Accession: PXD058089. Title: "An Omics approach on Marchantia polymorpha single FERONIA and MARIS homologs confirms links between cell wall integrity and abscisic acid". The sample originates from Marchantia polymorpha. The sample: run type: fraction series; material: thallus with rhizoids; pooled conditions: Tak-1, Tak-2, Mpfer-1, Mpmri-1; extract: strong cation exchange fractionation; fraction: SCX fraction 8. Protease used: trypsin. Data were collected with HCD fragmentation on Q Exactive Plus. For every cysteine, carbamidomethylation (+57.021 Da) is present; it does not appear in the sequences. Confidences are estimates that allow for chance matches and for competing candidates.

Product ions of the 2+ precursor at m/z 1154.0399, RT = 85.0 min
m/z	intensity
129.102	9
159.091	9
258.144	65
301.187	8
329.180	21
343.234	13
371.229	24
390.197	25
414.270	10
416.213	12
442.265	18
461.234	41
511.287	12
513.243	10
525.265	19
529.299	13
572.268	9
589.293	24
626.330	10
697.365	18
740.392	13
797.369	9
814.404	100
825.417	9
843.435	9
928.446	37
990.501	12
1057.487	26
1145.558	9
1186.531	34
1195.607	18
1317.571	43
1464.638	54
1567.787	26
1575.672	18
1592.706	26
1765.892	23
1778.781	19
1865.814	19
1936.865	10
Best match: SGLIASWQFMEENPQQANEK, probability 99%
Mods: none | Elemental formula: C100H151N27O34S | Precursor mass error: +0.7 ppm | Explained intensity: 79% | Bond coverage: 14 of 19 | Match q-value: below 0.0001 | Protein match: Uncharacterized protein (AXG93_399s1250, A0A176WL04) | Residues: 1095-1114 | Species: Marchantia polymorpha | Residues whose order the peaks leave open: S1-L3, P14-Q15, N18-K20
Fragment annotation:
  390.197 y3
  461.234 y4
  589.293 y5
  814.404 y7
  928.446 y8
  1057.487 y9
  1186.531 y10
  1317.571 y11
  1464.638 y12
  1592.706 y13
  1778.781 y14
  1865.814 y15
  258.144 b3
  371.229 b4
  442.265 b5
  529.299 b6
  843.435 b8
  990.501 b9
  129.102 y1-18
  572.268 y5-17
  1575.672 y13-17
  511.287 b6-18
  697.365 b7-18
  825.417 b8-18
  343.234 a4
  414.270 a5
  159.091 imm. W